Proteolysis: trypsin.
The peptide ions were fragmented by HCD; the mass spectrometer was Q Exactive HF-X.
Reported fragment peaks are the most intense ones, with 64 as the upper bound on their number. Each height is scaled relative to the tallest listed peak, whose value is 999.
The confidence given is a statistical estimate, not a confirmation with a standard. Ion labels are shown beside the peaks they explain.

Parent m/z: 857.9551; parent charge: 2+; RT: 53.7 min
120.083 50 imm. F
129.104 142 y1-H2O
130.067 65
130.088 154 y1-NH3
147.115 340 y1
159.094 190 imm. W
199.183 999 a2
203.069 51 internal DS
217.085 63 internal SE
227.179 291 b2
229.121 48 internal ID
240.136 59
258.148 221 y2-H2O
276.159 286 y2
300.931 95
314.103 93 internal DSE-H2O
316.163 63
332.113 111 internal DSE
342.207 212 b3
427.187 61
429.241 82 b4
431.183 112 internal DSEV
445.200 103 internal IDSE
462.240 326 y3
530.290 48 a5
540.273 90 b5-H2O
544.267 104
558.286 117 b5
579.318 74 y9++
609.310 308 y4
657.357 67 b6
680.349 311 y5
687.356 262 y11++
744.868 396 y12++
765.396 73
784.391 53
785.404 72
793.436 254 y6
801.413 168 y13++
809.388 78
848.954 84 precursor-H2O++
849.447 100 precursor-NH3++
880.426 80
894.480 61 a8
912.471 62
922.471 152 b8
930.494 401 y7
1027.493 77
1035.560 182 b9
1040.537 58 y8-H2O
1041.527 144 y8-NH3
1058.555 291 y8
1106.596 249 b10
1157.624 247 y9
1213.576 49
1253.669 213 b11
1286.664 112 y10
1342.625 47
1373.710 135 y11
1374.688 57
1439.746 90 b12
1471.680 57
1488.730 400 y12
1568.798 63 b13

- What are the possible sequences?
  LIDSEVQHLAFWEK
P(correct): 0.99

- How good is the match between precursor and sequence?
  Error in ppm: +13.4 (calculated m/z 857.9436).

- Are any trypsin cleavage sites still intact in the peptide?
  No missed sites.

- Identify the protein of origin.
  Lactoylglutathione lyase related lyase (C122C_0951, A0A9Q3SY66, Leuconostoc gasicomitatum), residues 92 to 105.

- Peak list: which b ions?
  b2, b3, b4, b5, b6, b8, b9, b10, b11, b12 and b13.